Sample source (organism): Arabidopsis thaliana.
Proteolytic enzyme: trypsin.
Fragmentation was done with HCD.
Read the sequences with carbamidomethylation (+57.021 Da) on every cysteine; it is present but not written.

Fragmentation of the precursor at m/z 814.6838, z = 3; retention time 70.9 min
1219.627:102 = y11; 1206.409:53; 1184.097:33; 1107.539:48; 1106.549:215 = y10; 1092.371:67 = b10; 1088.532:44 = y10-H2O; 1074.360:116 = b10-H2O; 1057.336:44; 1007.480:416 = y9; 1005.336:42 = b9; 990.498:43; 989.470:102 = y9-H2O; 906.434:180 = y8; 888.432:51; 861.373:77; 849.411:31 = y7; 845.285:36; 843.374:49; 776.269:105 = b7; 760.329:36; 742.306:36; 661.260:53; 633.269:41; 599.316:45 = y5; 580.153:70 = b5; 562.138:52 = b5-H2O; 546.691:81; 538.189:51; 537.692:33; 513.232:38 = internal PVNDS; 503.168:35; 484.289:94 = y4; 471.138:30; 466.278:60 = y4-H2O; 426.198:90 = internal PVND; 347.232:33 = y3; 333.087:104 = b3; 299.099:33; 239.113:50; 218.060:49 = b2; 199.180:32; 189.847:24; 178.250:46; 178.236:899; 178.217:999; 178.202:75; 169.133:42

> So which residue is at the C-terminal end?
Residue: lysine (K).

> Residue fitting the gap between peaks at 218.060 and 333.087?
The spacing of 115.027 matches aspartate (D), whose residue mass is 115.027.

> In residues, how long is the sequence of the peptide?
Peptide length = 22 residues.

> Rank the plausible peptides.
CGDCSPVNDSMLVTGSYDHTVK (high, 99%)